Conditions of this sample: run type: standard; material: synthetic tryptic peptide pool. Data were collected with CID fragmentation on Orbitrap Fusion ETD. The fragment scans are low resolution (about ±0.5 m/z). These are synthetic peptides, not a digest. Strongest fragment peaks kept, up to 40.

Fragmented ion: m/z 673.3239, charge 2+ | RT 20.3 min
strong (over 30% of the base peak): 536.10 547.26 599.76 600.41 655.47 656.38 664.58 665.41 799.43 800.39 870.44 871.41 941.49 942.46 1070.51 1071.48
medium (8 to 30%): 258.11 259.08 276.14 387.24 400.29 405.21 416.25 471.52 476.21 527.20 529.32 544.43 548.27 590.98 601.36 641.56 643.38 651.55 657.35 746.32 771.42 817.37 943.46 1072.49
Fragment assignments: 258.11: y(2)-18; 276.14: y(2); 387.24: y(3)-18; 405.21: y(3); 416.25: b(4); 476.21: y(4); 529.32: b(5); 547.26: y(5); 548.27: y(5) iso1; 600.41: b(6); 601.36: b(6) iso1; 643.38: a(7); 664.58: precursor-18(2+); 746.32: y(7); 771.42: a(8); 799.43: b(8); 800.39: b(8) iso1; 817.37: y(8); 870.44: b(9); 871.41: b(9) iso1; 941.49: b(10); 942.46: b(10) iso1; 1070.51: b(11); 1071.48: b(11) iso1
Proposed peptide: RSGDLAAQAAEQE
Confidence: very high
Close rivals: none found
Modified residues: none | Mass error: +4.7 ppm | Matched intensity: 69% | Bond coverage: 7 of 12 | Termini: one end was not made by the enzyme | Residues the ladder does not order: R1-D4, A7-Q8, Q12-E13